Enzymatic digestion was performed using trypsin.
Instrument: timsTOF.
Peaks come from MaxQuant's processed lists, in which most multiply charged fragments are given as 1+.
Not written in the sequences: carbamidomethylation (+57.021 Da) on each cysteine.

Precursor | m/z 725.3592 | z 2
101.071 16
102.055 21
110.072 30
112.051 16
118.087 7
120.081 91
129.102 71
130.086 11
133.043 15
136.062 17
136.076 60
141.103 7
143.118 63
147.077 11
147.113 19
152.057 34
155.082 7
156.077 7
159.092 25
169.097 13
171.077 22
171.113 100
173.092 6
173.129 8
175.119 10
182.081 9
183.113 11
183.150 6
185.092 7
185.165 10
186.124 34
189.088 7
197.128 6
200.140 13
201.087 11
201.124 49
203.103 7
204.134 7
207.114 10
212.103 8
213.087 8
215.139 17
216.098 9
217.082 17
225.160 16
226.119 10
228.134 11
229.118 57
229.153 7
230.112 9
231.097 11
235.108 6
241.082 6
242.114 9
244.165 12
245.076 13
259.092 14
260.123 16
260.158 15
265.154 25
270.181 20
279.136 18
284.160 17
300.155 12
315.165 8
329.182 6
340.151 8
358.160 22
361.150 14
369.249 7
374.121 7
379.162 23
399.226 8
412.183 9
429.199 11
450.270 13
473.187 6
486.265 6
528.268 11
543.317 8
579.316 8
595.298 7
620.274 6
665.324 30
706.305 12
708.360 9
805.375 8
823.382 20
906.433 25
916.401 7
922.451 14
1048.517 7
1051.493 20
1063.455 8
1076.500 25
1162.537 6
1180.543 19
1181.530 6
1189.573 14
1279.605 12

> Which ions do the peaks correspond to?
immonium E: 102.055
y1+: 118.087
immonium F: 120.081
a2+: 143.118
b2+: 171.113
y2+: 265.154
b3+: 270.181
int AVE: 300.155
int EGK: 315.165
int VEE-H2O: 340.151
int VEE: 358.160
int DEE: 374.121
b4+: 399.226
int AVEE: 429.199
y4+: 450.270
int EEVD: 473.187
b5+: 528.268
y5+: 579.316
y6+: 708.360
y7-H2O+: 805.375
y7+: 823.382
y8+: 922.451
y9+: 1051.493
y10-H2O+: 1162.537
y10+: 1180.543
y11+: 1279.605

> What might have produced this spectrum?
1. VAVEEVDEEGKFV, near certain, 99%